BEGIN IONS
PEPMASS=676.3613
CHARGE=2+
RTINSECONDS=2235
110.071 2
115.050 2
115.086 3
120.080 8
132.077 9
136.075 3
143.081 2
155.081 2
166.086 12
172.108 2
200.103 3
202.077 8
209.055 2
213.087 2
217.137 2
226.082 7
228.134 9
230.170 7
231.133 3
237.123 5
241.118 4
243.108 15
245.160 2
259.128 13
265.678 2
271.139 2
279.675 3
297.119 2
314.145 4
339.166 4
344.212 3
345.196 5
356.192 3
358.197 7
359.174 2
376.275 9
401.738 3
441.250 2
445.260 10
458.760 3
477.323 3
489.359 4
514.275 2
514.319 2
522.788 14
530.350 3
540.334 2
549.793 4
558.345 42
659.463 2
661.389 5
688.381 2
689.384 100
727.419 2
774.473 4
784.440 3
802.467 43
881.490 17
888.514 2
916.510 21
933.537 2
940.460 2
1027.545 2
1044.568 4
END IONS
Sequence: [+229.1629]-NTLMINQAAF, 45% or [+229.1629]-NTLMLNQAAF, 45%
I/L variants: identical fragment masses.
Observed mass: 1350.708 Da
Labelled peaks under the best match:
mz,ion
166.086,y1
237.123,y2
344.212,b1
445.260,b2
558.345,b3
689.384,b4
802.467,b5
916.510,b6
1044.568,b7
540.334,b3-H2O
1027.545,b7-NH3
530.350,a3
661.389,a4
774.473,a5
888.514,a6
115.086,internal-AA-CO
143.081,internal-AA
172.108,internal-QA-CO
200.103,internal-QA
228.134,internal-IN
243.108,internal-NQ
271.139,internal-QAA
314.145,internal-NQA
356.192,internal-INQ
359.174,internal-MIN
120.080,Imm-F
230.170,tag ion

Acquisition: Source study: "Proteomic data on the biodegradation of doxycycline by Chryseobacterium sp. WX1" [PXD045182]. Sample from Chryseobacterium sp. P567. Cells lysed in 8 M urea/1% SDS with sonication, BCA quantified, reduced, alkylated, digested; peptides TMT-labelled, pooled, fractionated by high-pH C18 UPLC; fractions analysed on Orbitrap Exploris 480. Proteolytic enzyme: trypsin. Peptides were fragmented with HCD and the spectra were recorded on Orbitrap Exploris 480.